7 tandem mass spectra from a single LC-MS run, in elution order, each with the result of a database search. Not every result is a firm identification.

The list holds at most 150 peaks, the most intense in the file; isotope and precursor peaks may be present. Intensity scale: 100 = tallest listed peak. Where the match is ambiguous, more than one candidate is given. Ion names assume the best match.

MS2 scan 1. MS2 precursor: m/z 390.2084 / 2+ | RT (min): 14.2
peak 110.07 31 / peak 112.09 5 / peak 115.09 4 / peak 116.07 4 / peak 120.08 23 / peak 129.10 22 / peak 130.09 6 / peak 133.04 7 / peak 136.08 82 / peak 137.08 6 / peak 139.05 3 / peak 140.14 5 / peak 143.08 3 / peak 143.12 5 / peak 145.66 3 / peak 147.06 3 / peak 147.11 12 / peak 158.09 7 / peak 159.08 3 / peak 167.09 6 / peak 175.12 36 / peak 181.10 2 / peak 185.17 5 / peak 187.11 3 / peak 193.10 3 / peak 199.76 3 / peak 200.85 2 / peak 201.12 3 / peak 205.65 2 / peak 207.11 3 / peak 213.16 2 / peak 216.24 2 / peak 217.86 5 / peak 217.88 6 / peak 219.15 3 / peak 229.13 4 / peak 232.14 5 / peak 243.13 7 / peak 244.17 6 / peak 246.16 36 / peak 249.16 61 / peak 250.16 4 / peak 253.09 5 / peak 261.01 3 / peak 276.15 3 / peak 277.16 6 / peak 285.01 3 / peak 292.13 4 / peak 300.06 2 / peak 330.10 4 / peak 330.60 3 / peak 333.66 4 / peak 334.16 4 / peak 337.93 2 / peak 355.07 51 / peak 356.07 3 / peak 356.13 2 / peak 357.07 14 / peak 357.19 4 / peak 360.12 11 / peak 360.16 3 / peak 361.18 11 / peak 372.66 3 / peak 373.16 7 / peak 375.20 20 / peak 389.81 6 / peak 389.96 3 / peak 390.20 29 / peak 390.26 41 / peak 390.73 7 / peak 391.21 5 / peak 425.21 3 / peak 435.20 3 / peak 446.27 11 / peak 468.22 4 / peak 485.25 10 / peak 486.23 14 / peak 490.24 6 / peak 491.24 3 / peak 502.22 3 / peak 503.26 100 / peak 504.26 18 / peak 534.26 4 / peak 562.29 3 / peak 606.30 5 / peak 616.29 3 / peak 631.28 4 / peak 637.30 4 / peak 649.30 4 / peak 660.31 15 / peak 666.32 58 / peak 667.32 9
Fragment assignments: 112.09 immonium R-NH3, 136.08 immonium Y, 137.08 immonium Y isotope, 158.09 y1-NH3, 175.12 y1, 229.13 y2-NH3, 243.13 y5-H2O++, 246.16 y2, 249.16 a2, 250.16 a2 isotope, 277.16 b2, 292.13 int YGA, 333.66 y6++, 357.19 y3-H2O, 375.20 y3, 485.25 y5-H2O, 486.23 y5-NH3, 503.26 y5, 504.26 y5 isotope, 534.26 b5, 649.30 y6-NH3, 666.32 y6, 667.32 y6 isotope
Best match: IYGAEAR - 0.75; alternatively IYEGAAR - 0.20

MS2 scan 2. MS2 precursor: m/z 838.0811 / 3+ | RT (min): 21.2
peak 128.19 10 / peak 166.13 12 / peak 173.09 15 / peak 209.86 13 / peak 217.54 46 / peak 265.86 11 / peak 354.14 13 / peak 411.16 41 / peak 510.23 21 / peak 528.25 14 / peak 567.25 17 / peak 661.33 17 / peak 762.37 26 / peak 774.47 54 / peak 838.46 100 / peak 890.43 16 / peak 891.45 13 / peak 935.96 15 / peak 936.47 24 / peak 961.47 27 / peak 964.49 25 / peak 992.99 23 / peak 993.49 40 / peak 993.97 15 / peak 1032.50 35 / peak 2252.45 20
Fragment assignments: 173.09 a2, 354.14 b5-H2O, 411.16 b6-H2O, 510.23 b7-H2O, 528.25 b7, 567.25 b8-H2O, 661.33 y7, 762.37 y8, 890.43 y9, 935.96 y20++, 936.47 y20++ isotope, 961.47 y10, 964.49 y21++, 992.99 y22++, 993.49 y22++ isotope, 1032.50 y11
Best match: EAGGGGVGGPGAK(+57.02)SAAQAAAQTNSNAAGK - 0.35

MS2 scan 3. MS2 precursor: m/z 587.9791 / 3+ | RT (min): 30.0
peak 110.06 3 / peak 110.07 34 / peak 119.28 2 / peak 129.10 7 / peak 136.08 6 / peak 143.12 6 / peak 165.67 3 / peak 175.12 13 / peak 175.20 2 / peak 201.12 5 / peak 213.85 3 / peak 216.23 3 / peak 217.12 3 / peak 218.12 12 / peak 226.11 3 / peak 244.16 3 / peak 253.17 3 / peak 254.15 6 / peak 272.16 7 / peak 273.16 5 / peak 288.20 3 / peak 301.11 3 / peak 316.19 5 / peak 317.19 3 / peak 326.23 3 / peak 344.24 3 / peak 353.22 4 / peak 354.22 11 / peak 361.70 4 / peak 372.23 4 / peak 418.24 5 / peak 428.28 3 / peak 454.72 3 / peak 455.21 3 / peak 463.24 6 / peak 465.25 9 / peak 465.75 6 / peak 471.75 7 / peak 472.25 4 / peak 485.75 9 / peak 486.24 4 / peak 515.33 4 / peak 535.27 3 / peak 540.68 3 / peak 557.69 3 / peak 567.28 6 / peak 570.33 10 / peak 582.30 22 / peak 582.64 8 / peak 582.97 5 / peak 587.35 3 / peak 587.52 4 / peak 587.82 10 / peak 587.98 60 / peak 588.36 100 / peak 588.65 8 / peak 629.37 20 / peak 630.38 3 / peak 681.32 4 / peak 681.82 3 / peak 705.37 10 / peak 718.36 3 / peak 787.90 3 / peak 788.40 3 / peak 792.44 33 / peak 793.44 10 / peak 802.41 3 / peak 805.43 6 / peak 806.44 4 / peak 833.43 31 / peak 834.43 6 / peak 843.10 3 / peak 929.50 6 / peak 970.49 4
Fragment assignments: 110.07 immonium H, 136.08 immonium Y, 143.12 a1, 175.12 y1, 288.20 y2, 465.25 y7++, 465.75 y7++ isotope, 485.75 b7++, 515.33 y4, 535.27 int RTYN, 567.28 b8++, 582.30 precursor-NH3+++, 582.64 precursor-NH3+++ isotope, 582.97 precursor-NH3+++ 2nd isotope, 587.98 precursor+++, 629.37 y5, 630.38 y5 isotope, 681.32 b10++, 681.82 b10++ isotope, 705.37 b5, 718.36 y11++, 787.90 y12-NH3++, 788.40 y12-NH3++ isotope, 792.44 y6, 793.44 y6 isotope, 805.43 a6, 806.44 a6 isotope, 833.43 b6, 834.43 b6 isotope, 929.50 y7, 970.49 b7
Best match: (+57.02)-IRTYNQHYNNLLR - 0.60

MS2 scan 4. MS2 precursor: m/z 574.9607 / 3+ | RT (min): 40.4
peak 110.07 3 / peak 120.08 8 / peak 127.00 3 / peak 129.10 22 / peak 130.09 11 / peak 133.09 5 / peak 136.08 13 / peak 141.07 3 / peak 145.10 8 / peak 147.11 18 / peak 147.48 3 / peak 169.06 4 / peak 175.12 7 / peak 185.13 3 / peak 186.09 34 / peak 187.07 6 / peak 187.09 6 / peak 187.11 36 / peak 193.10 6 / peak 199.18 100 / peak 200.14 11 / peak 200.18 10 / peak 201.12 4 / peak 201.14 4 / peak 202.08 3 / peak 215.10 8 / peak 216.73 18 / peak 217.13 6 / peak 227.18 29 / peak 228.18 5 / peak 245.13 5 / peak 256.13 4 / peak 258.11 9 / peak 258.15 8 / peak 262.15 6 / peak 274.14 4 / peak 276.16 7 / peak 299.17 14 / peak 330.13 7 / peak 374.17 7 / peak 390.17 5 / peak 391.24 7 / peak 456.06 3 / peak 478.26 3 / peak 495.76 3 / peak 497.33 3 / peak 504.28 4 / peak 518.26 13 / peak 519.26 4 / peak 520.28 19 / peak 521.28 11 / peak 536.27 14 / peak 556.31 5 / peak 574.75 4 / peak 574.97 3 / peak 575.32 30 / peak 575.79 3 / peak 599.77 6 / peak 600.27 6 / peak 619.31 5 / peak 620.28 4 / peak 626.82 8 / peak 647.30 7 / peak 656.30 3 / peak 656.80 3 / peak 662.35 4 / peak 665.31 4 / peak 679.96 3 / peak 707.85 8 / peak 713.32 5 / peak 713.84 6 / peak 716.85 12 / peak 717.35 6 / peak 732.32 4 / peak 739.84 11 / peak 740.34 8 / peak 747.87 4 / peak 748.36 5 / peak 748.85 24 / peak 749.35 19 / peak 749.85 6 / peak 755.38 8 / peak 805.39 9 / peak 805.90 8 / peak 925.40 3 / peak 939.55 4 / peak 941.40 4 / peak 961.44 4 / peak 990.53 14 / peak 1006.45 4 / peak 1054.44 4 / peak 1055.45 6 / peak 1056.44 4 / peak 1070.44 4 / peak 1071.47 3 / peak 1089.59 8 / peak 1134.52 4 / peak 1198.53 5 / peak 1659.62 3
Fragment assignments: 120.08 immonium F, 129.10 y1-H2O, 130.09 y1-NH3, 147.11 y1, 199.18 a2, 200.18 a2 isotope, 227.18 b2, 228.18 b2 isotope, 258.15 y2-H2O, 276.16 y2, 299.17 int LAN, 390.17 int EP(+15.99)F, 518.26 y4-H2O, 519.26 y4-H2O isotope, 536.27 y4, 599.77 y9++, 600.27 y9++ isotope, 647.30 y5-H2O, 656.30 y10++, 656.80 y10++ isotope, 665.31 y5, 713.32 y11++, 716.85 y12-CH4SO++, 717.35 y12-CH4SO++ isotope, 739.84 y12-H2O++, 748.85 y12++, 749.35 y12++ isotope, 749.85 y12++ 2nd isotope, 805.39 y13++, 805.90 y13++ isotope, 941.40 y7, 1070.44 y8, 1134.52 y9-CH4SO, 1198.53 y9
Best match: LLANLKEM(+15.99)EEP(+15.99)FEK - 0.75

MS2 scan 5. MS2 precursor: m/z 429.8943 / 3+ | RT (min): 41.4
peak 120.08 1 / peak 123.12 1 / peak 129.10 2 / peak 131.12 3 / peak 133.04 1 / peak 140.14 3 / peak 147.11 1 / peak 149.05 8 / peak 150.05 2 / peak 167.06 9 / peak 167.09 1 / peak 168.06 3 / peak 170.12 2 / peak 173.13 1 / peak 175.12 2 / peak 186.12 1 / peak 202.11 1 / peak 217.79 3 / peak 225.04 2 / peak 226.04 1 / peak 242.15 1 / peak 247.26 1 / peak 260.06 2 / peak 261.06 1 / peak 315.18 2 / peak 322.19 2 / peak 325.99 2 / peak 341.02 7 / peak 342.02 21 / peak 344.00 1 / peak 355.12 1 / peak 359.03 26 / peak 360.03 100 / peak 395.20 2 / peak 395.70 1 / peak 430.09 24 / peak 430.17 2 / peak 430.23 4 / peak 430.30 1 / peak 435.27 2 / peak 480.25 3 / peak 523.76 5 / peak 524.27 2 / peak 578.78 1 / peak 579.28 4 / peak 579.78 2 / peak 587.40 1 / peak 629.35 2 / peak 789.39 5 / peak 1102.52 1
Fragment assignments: 120.08 immonium F, 133.04 immonium C(cam), 175.12 y1, 242.15 b2, 315.18 y4++, 322.19 y2, 395.20 y5++, 395.70 y5++ isotope, 435.27 y3, 480.25 y7++, 523.76 y8++, 524.27 y8++ isotope, 578.78 y9-H2O++, 579.28 y9-NH3++, 579.78 y9-NH3++ isotope, 629.35 y4, 789.39 y5
Best match: LQSGIC(+57.02)H(+57.02)LFR - 0.40

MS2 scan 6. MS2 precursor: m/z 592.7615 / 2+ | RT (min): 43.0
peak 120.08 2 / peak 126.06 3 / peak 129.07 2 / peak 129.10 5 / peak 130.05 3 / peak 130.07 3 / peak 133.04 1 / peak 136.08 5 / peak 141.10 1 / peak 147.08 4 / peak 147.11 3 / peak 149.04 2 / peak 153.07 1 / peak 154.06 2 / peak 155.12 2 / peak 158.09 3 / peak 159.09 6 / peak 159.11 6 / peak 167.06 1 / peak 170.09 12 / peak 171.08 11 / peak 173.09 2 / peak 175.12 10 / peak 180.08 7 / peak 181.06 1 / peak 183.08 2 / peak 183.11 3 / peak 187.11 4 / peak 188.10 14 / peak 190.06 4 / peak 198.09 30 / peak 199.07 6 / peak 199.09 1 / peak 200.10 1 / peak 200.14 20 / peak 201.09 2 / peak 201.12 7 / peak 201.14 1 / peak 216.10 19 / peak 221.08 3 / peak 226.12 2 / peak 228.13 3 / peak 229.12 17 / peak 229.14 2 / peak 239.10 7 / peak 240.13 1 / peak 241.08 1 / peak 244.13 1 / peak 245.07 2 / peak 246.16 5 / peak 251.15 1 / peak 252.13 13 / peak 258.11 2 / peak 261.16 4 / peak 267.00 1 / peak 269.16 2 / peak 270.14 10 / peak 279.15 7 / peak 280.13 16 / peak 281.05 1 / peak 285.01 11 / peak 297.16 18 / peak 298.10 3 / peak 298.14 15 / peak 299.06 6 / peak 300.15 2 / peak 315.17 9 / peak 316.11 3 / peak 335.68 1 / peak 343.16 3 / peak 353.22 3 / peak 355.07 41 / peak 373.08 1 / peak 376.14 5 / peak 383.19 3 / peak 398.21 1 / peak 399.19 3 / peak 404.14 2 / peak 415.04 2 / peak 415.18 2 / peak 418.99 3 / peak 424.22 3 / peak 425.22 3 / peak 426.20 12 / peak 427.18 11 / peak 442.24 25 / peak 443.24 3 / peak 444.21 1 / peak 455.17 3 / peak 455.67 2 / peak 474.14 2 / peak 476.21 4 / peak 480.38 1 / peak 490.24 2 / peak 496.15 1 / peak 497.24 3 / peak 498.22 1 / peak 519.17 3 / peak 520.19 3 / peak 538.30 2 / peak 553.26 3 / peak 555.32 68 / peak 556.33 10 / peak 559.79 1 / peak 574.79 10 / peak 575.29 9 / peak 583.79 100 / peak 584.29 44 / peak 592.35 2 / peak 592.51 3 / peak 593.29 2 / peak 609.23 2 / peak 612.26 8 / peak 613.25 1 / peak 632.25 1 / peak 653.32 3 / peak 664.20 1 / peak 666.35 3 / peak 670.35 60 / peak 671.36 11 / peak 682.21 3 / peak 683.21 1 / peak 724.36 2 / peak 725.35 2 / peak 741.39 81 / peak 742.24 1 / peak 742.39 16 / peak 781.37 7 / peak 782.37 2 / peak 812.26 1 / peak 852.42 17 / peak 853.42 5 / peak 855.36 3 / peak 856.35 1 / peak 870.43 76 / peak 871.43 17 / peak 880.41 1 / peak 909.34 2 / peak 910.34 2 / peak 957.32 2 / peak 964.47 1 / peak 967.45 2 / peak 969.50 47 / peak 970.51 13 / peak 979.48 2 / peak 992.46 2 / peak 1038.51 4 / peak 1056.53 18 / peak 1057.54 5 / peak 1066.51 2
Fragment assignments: 129.10 y1-H2O, 133.04 immonium C(cam), 136.08 immonium Y, 147.11 y1, 159.09 immonium W, 190.06 a1, 244.13 y2-NH3, 261.16 y2, 376.14 a2, 404.14 b2, 424.22 y3, 519.17 b3, 553.26 y4, 632.25 b4, 666.35 y5, 781.37 y6, 782.37 y6 isotope, 967.45 y7
Best match: (+57.02)-C(+57.02)WDLEYNK - 0.40

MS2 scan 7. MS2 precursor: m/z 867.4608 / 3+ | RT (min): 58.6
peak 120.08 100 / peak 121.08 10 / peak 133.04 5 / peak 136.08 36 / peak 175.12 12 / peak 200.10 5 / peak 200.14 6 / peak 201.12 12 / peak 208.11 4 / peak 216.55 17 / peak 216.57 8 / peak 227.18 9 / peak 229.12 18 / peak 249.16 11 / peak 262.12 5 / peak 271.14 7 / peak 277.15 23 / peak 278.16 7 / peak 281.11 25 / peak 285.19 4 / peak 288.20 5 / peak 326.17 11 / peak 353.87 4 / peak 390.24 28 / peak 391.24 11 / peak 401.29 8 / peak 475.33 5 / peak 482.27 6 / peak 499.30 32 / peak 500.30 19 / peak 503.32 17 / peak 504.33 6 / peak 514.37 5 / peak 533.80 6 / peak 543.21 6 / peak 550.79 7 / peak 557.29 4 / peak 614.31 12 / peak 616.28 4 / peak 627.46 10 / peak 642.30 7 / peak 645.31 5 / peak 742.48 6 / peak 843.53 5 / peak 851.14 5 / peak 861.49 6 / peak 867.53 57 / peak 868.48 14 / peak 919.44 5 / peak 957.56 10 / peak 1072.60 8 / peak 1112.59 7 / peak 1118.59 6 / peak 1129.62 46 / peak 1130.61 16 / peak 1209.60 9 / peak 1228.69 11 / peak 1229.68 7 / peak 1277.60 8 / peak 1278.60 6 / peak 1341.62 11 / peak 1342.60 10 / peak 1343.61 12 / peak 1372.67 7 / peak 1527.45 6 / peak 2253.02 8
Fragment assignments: 133.04 immonium C(cam), 136.08 immonium Y, 175.12 y1, 200.10 b3, 288.20 y2, 401.29 y3, 514.37 y4, 627.46 y5, 742.48 y6, 843.53 y7, 861.49 b9, 957.56 y8, 1072.60 y9, 1112.59 y10-NH3, 1129.62 y10, 1209.60 b12, 1228.69 y11, 1229.68 y11 isotope, 1372.67 b13
Best match: AAGIIH(+57.02)LGATSC(+57.02)YVGDNTDLIILR - 0.55; alternatively (+57.02)-AAGIIHLGATSC(+57.02)YVGDNTDLIILR - 0.05

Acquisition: Sample source (organism): Homo sapiens. Enzymatic digestion was performed using trypsin. The measurements used Q Exactive as the mass spectrometer and HCD for fragmentation.